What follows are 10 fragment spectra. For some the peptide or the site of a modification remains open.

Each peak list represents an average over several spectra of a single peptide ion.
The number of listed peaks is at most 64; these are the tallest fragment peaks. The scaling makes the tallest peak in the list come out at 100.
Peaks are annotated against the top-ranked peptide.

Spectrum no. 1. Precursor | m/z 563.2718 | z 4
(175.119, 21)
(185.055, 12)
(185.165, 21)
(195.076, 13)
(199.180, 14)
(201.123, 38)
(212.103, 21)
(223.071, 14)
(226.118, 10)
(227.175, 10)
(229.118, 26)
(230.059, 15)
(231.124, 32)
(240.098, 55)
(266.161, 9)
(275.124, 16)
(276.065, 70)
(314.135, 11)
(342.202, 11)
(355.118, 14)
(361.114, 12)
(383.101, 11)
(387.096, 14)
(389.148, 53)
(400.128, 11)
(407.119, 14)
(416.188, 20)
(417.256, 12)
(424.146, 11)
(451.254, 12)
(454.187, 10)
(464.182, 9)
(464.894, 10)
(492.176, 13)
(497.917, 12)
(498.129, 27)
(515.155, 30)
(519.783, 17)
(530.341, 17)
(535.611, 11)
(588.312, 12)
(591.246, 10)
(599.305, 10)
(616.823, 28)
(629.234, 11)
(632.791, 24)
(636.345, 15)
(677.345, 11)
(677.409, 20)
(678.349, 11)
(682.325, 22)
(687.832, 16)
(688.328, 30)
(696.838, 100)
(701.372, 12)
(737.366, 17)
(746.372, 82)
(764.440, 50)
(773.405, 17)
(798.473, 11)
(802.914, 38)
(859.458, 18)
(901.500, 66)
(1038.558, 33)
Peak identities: -
Top candidate: no peptide assigned

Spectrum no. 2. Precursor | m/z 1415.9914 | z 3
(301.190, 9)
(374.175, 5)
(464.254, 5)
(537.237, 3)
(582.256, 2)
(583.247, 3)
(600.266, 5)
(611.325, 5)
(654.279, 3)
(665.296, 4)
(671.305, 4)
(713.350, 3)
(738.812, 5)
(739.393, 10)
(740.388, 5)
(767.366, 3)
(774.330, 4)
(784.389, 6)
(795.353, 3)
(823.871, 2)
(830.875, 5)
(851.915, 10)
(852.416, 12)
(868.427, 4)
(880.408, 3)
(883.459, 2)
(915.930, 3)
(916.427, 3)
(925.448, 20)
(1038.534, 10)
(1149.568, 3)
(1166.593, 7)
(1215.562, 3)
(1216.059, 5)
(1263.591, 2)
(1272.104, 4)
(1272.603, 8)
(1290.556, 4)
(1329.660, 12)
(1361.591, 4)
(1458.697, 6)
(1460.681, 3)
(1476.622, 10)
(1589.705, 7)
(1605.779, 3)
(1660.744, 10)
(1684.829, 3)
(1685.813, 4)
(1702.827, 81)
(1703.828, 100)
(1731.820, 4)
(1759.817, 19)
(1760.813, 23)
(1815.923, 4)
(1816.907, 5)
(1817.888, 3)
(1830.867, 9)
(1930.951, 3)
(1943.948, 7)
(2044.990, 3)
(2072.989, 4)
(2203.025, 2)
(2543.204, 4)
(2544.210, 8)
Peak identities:
301.190	y3 +GPK
464.254	y4 +Y
611.325	y5 +F
739.393	y7 +GA
868.427	y8 +E
925.448	y9 +G
1038.534	y10 +L
1166.593	y11 +Q
1329.660	y12 +Y
1458.697	y13 +E
1605.779	y14 +F
1702.827	y15 +P
851.915	y15^2
1815.923	y16 +I
1930.951	y17 +N[+0.9840]
2044.990	y18 +N
1290.556	b11
1361.591	b12 +A
1476.622	b13 +D
738.812	b13^2
1589.705	b14 +L
795.353	b14^2
1660.744	b15 +A
830.875	b15^2
1759.817	b16 +V
880.408	b16^2
1830.867	b17 +A
915.930	b17^2
1943.948	b18 +L
2072.989	b19 +E
1216.059	b22^2 +ENN[+0.9840]
2544.210	b23 +I
1272.603	b23^2
1149.568	y11-NH3
1684.829	y15-H2O
1685.813	y15-NH3
1263.591	b23-H2O^2
1731.820	a16
374.175	internal PFE
537.237	internal PFEY
665.296	internal PFEYQ
740.388	y7 iso1
852.416	y15^2 iso1
916.427	b17^2 iso1
1703.828	y15 iso1
1760.813	b16 iso1
1816.907	y16 iso1
1817.888	y16 iso2
Top candidate: IGSDEMWDRAEADLAVALEENN[+0.9840]IPFEYQLGEGAFYGPK [toss-up]; IGSDEMWDRAEADLAVALEEN[+0.9840]NIPFEYQLGEGAFYGPK [toss-up]

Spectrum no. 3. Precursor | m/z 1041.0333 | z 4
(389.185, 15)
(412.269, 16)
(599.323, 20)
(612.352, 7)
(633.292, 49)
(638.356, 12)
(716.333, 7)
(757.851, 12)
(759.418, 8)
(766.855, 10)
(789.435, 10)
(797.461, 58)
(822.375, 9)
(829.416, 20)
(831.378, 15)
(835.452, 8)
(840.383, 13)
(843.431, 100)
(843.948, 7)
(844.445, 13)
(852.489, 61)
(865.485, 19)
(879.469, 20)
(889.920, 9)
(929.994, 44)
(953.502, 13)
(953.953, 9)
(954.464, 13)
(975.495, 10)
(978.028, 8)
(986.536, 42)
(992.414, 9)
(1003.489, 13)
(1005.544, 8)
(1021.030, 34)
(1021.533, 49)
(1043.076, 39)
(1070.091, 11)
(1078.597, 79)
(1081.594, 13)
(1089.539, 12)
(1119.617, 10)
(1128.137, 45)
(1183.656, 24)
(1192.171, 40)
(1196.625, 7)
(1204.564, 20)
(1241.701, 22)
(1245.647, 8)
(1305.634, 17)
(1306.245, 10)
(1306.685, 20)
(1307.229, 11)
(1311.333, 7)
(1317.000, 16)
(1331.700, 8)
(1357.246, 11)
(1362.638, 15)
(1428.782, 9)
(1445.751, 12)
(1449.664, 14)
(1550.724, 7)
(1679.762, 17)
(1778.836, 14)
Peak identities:
412.269	y3 +HKK
612.352	y5 +AE
759.418	y6 +F
953.502	y8 +GH
1331.700	y11 +HLQ
1445.751	y12 +N
843.948	y14^2 +QI
879.469	y15^2 +A
929.994	y16^2 +T
986.536	y17^2 +L
1043.076	y18^2 +L
1078.597	y19^2 +A
1128.137	y20^2 +V
1192.171	y21^2 +Q
1241.701	y22^2 +V
1428.782	y26^2
1317.000	y36^3
789.435	b7
975.495	b9 +DA
1089.539	b10 +N
1204.564	b11 +D
1305.634	b12 +T
1362.638	b13 +G
1449.664	b14 +S
1550.724	b15 +T
1679.762	b16 +E
840.383	b16^2
1778.836	b17 +V
889.920	b17^2
953.953	b18^2 +Q
1003.489	b19^2 +V
835.452	y14-NH3^2
978.028	y17-NH3^2
1070.091	y19-NH3^2
1119.617	y20-NH3^2
1183.656	y21-NH3^2
716.333	b14-H2O^2
766.855	b15-H2O^2
831.378	b16-H2O^2
844.445	y14^2 iso1
954.464	b18^2 iso1
Top candidate: IVSEFGRDANDTGSTEVQVALLTAQINHLQGHFAEHKK [near certain]

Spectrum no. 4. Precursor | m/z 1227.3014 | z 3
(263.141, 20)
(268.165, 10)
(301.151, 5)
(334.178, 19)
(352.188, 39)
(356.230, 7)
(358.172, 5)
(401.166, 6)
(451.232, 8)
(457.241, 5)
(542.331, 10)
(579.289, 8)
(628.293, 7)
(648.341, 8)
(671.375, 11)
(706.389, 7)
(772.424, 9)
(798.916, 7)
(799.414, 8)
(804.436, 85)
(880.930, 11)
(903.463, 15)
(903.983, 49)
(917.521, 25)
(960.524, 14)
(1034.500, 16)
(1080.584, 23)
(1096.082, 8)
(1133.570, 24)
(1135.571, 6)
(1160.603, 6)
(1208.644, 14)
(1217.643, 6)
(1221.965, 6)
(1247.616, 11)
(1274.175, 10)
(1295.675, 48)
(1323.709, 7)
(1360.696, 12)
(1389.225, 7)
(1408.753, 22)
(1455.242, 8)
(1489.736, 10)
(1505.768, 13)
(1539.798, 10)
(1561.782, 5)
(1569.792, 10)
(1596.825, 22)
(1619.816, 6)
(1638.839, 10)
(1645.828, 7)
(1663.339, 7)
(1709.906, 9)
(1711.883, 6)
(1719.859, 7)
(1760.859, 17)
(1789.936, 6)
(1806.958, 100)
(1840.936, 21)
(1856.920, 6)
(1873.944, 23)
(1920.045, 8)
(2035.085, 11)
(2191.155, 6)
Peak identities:
451.232	y3 +FER
579.289	y4 +Q
804.436	y6 +PK
917.521	y7 +L
1080.584	y8 +Y
1208.644	y9 +Q
1295.675	y10 +S
648.341	y10^2
1408.753	y11 +I
1539.798	y12 +M
1596.825	y13 +G
798.916	y13^2
1709.906	y14 +L
1806.958	y15 +P
903.983	y15^2
1920.045	y16 +I
960.524	y16^2
2035.085	y17 +D
2191.155	y19 +GV
1096.082	y19^2
1160.603	y20^2 +E
1274.175	y22^2 +NL
1323.709	y23^2 +V
1389.225	y24^2 +M
1569.792	y27^2 +ETM
1719.859	y30^2 +NSV
356.230	b3 +IKN
542.331	b5 +SV
671.375	b6 +E
772.424	b7 +T
903.463	b8 +M
1034.500	b9 +M
1133.570	b10 +V
1247.616	b11 +N
1360.696	b12 +L
1489.736	b13 +E
1645.828	b15 +GV
1760.859	b16 +D
880.930	b16^2
1873.944	b17 +I
1789.936	y15-NH3
1856.920	b17-NH3
268.165	internal PLG
301.151	internal NSV
401.166	internal EGVD
799.414	y13^2 iso1
Top candidate: IKNSVETMMVNLEGVDIPLGMISQYLPKQFER [near certain]

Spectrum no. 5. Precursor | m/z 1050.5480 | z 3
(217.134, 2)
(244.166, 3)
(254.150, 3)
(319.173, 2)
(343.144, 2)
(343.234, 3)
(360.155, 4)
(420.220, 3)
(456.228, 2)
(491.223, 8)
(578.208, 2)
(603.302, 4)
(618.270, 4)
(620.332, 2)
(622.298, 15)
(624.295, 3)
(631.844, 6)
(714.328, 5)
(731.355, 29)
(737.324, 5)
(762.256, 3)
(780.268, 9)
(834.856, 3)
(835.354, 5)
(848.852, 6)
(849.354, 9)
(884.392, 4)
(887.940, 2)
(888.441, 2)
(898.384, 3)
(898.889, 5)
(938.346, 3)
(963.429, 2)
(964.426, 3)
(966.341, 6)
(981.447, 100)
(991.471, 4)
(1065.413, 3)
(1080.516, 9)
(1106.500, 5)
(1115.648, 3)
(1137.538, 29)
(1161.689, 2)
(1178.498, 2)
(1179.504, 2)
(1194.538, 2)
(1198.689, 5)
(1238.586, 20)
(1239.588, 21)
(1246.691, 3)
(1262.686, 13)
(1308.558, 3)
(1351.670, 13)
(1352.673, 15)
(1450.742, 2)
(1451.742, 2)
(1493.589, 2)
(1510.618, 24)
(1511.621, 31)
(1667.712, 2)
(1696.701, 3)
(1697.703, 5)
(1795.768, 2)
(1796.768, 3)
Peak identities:
244.166	y2 +PK
1262.686	y11
631.844	y11^2
887.940	b16^2
1198.689	y11-CH4SO
888.441	b16^2 iso1
Top candidate: IKNSVETMMVNLEGVEIPLGM[+15.9949]ISQYLPK [toss-up]

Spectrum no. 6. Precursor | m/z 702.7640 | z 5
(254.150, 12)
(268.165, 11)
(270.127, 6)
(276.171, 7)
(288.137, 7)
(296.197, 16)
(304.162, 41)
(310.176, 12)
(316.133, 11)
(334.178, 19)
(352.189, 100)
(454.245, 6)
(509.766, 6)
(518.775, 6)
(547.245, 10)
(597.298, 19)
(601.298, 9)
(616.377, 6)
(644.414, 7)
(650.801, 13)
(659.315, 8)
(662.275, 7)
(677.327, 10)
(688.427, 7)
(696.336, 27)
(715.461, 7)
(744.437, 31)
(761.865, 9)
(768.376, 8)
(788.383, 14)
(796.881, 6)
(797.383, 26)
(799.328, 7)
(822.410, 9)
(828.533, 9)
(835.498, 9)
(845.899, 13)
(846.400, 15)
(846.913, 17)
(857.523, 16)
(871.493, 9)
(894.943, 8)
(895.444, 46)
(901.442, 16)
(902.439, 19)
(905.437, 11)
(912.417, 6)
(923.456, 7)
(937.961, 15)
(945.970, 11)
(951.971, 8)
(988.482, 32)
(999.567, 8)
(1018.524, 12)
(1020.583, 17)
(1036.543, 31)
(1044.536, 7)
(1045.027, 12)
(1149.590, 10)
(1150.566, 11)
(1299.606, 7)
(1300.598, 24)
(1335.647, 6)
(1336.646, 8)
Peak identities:
304.162	y2 +ER
547.245	y4 +QN[+0.9840]
662.275	y5 +D
799.328	y6 +H
912.417	y7 +L
1300.598	y10 +PYQ
650.801	y10^2
788.383	y12^2 +FK
845.899	y13^2 +D
902.439	y14^2 +L
937.961	y15^2 +A
988.482	y16^2 +T
659.315	y16^3
1045.027	y17^2 +L
296.197	b3-H2O
846.400	y13^2 iso1
846.913	y13^2 iso2
Top candidate: ITVLVGHDSN[+0.9840]IASLLTALDFKPYQLHDQN[+0.9840]ER [very likely]

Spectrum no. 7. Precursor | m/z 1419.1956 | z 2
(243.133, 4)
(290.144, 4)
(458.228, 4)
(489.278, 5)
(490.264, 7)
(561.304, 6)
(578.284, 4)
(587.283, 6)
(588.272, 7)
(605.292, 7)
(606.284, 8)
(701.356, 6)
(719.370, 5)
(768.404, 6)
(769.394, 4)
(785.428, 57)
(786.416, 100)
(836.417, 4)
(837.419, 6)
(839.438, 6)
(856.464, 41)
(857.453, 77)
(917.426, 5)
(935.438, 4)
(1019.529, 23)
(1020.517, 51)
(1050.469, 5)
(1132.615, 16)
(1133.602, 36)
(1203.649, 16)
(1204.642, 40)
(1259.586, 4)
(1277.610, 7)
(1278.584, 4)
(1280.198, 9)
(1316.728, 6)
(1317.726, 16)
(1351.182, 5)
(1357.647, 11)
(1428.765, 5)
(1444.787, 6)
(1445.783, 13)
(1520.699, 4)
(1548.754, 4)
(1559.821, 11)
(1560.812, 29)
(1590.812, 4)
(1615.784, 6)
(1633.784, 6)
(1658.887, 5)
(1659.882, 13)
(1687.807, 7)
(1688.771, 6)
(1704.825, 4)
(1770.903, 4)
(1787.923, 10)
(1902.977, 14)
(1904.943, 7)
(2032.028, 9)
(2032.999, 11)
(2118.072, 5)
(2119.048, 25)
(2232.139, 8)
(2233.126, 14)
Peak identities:
290.144	y2 +N[+0.9840]R
490.264	y4 +TV
561.304	y5 +A
786.416	y7 +PQ
857.453	y8 +A
1020.517	y9 +Y
1133.602	y10 +L
1204.642	y11 +A
1317.726	y12 +L
1445.783	y13 +Q
1560.812	y14 +D
1659.882	y15 +V
1787.923	y16 +Q
1902.977	y17 +D
2032.028	y18 +E
2119.048	y19 +S
2232.139	y20 +L
243.133	b2 +IE
606.284	b5 +N[+0.9840]TF
719.370	b6 +L
935.438	b8 +SE
1050.469	b9 +D
1277.610	b11 +QV
1520.699	b13 +DQ
1633.784	b14 +L
1704.825	b15 +A
768.404	y7-H2O
769.394	y7-NH3
839.438	y8-H2O
1428.765	y13-NH3
1770.903	y16-NH3
588.272	b5-H2O
701.356	b6-H2O
917.426	b8-H2O
1259.586	b11-H2O
1615.784	b14-H2O
1687.807	b15-NH3
578.284	a5
2032.999	y18 iso1
2233.126	y20 iso1
Top candidate: IEN[+0.9840]TFLSEDQVDQLALYAPQATVN[+0.9840]R [near certain]

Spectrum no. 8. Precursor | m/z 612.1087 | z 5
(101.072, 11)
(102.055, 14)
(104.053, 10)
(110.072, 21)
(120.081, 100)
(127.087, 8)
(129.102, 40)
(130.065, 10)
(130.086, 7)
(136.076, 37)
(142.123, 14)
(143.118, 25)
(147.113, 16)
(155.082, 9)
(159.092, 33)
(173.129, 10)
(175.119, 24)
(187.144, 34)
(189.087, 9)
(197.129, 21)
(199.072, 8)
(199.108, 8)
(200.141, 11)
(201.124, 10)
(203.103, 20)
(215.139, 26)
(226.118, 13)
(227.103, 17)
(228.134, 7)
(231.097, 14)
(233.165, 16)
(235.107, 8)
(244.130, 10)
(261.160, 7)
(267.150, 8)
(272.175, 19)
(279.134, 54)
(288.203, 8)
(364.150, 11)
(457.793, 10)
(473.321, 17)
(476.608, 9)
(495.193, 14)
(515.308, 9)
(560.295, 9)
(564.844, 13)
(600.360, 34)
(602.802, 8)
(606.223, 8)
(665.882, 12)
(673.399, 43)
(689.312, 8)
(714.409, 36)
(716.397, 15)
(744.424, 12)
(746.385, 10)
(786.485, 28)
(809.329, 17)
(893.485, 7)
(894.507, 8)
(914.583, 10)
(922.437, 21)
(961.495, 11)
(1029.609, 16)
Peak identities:
147.113	y1 +K
473.321	y4 +GIR
673.399	y6 +AE
786.485	y7 +L
914.583	y8 +K
457.793	y8^2
1029.609	y9 +D
515.308	y9^2
564.844	y10^2 +V
600.360	y11^2 +A
665.882	y12^2 +M
714.409	y13^2 +P
476.608	y13^3
746.385	y19^3
215.139	b2 +IT
129.102	y1-H2O
130.086	y1-NH3
200.141	y3-NH3^2
197.129	b2-H2O
689.312	b6-H2O
187.144	a2
203.103	internal TE-CO
231.097	internal TE
233.165	internal FL-CO
244.130	internal DK
261.160	internal FL
364.150	internal SEF
101.072	imm Q
102.055	imm E
104.053	imm M
110.072	imm H
120.081	imm F
159.092	imm W
Top candidate: ITESEFLWQHN[+0.9840]QDPMAVDKLAEGIRK [near certain]

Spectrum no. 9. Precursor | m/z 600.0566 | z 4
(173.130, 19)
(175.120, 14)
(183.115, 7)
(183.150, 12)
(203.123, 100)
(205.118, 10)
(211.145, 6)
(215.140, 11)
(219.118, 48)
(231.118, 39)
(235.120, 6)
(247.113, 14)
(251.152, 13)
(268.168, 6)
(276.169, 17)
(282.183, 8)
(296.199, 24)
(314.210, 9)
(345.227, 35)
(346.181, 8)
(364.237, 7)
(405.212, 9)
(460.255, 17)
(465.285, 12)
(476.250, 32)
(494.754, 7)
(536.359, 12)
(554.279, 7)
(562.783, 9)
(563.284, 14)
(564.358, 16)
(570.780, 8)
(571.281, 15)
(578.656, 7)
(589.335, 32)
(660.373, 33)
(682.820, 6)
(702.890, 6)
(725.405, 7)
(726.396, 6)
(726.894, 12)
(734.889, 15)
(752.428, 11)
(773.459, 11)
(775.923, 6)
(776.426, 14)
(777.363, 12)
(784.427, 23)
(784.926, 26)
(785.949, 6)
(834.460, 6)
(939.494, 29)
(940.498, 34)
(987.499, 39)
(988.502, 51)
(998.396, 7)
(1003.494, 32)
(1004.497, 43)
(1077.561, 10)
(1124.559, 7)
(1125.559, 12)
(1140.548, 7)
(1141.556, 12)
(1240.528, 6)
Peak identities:
175.120	y1 +R
276.169	y2 +T
405.212	y3 +E
476.250	y4 +A
589.335	y5 +L
660.373	y6 +A
773.459	y7 +I
268.168	b3-H2O
682.820	b13-H2O^2
988.502	b19-NH3^2
Top candidate: IATVTNFPHGNDDIEIALAETR [very likely]

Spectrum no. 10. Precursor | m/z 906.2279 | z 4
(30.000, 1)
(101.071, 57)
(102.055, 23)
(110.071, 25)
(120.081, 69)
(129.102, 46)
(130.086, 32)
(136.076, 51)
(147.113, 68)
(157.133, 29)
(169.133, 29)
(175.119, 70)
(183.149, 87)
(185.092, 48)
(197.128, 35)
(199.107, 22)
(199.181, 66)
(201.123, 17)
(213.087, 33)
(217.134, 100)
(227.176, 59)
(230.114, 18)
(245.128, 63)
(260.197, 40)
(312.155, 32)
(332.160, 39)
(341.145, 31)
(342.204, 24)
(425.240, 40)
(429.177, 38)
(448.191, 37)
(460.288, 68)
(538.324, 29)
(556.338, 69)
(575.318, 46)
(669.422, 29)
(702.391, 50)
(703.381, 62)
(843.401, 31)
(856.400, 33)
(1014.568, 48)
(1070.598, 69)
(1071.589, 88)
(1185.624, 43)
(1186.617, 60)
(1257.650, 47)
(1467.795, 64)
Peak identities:
175.119	y1 +R
460.288	y4 +ATL
575.318	y5 +N[+0.9840]
703.381	y6 +Q
1014.568	y9 +PTI
1071.589	y10 +G
1186.617	y11 +D
1257.650	y12 +A
1467.795	y14 +PL
227.176	b2 +II
342.204	b3 +D
556.338	b5 +TL
669.422	b6 +I
425.240	b4-H2O
538.324	b5-H2O
199.181	a2
185.092	internal DP-CO
199.107	internal PT
213.087	internal DP
217.134	internal PF-CO
245.128	internal PF
332.160	internal PFS
341.145	internal ADGP
101.071	imm Q
102.055	imm E
120.081	imm F
Top candidate: IIDTLIEAGADALELGIPFSDPLADGPTIQN[+0.9840]ATLR [very likely]

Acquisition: Organism(s): Escherichia coli. Acquired with HCD fragmentation.